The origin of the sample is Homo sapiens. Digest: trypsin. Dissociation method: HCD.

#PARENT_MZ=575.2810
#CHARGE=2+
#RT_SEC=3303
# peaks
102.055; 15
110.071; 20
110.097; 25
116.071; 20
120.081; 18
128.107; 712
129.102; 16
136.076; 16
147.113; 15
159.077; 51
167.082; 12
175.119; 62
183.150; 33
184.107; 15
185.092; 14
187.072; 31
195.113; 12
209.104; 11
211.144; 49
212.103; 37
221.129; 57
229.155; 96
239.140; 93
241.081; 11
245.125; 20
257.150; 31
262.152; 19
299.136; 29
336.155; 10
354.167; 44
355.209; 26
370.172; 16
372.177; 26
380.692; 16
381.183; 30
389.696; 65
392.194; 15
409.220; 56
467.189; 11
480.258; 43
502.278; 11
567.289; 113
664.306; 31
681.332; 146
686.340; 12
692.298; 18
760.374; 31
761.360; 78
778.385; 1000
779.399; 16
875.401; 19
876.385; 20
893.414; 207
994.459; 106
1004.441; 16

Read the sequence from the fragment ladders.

Converting the precursor at m/z 575.2810 (2+) to neutral mass gives 1148.547 Da.

Beginning at water plus a proton (19.018), read the y ions from the C-terminus:
y1 175.119: +156.101 = R
y2 262.152: +87.033 = S
y3 409.220: +147.068 = F
y4 480.258: +71.038 = A
y5 567.289: +87.031 = S
y6 681.332: +114.043 = N
y7 778.385: +97.053 = P
y8 893.414: +115.029 = D
y9 994.459: +101.045 = T
Spacing between the final y ion and MH+: 155.10 = L/I with the terminal +42.01

Reading the b ions from the N-terminus, with a proton (1.007) as the start:
b2 257.150: +256.143 = possibly K + Q (order not shown)
b3 372.177: +115.027 = D

(ac)-LTDPNSAFSR is the matched peptide, and its calculated mass is 1148.546 Da. The masses do not tell L from I, so that choice is not read from the ladders.

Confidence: firm
Ions assigned:
778.385  y7
128.107  a1
893.414  y8
681.332  y6
567.289  y5
994.459  y9
229.155  a2
239.140  b2-H2O
761.360  y7-NH3
389.696  y7 2+
175.119  y1
409.220  y3
159.077  int(SA)
354.167  b3-H2O
480.258  y4
212.103  int(PN)
760.374  y7-H2O
664.306  y6-NH3
257.150  b2
381.183  y7-NH3 2+
299.136  int(PNS)
372.177  b3
876.385  y8-NH3
245.125  y2-NH3
262.152  y2
875.401  y8-H2O
120.081  imm F
370.172  int(PNSA)
380.692  y7-H2O 2+
392.194  y3-NH3
184.107  int(PN-CO)